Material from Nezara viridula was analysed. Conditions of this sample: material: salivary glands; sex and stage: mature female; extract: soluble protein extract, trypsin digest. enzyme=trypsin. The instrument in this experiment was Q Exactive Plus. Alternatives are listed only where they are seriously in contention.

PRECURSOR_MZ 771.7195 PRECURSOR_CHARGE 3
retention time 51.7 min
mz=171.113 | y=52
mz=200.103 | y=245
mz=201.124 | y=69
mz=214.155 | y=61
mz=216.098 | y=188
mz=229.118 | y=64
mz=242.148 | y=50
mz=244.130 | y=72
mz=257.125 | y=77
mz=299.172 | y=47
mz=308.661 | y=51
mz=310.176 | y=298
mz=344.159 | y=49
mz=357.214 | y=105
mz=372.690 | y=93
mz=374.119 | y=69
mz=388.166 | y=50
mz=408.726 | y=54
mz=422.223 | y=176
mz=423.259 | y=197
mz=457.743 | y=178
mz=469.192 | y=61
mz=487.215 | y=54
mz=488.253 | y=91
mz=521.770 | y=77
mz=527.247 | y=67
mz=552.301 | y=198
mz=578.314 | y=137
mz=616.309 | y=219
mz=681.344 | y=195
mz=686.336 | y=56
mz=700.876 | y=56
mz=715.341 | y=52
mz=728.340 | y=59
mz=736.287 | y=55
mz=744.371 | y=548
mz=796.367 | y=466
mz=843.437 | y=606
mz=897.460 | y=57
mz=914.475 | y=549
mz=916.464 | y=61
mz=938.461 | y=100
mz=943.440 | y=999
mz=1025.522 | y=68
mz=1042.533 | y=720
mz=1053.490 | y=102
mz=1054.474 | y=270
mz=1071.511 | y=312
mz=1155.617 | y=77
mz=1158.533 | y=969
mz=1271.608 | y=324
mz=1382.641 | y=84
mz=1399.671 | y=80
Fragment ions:
y2 +YK: 310.18
y3 +L: 423.26
y4 +E: 552.30
y5 +E: 681.34
y6 +D: 796.37
y7 +F: 943.44
y8 +Q: 1071.51
y9 +S: 1158.53
y10 +L: 1271.61
y11 +Q: 1399.67
b2 +KD: 244.13
b3 +I: 357.21
b4 +M: 488.25
b5 +Q: 616.31
b5^2: 308.66
b6 +Q: 744.37
b6^2: 372.69
b7 +V: 843.44
b7^2: 422.22
b8 +A: 914.48
b8^2: 457.74
b9 +Q: 1042.53
b9^2: 521.77
b10 +L: 1155.62
b10^2: 578.31
y8-H2O: 1053.49
y8-NH3: 1054.47
y8-H2O^2: 527.25
y11-NH3: 1382.64
VA internal: 171.11
AQ internal: 200.10
LS internal: 201.12
QL-CO internal: 214.16
SQ internal: 216.10
DI internal: 229.12
QL internal: 242.15
QQ internal: 257.13
QVA internal: 299.17
DEE internal: 374.12
MQQ internal: 388.17
Top hit: KDIMQQVAQLSQFDEELYK (99%)
Mods: none
Elemental formula: C102H161N25O34S
Explained intensity: 92%
Source protein: serine--tRNA ligase (NEZAVI_LOCUS10648, A0A9P0HH46)
Position in protein: 317-335
Stretches of unproven order: K1-D2, Y18-K19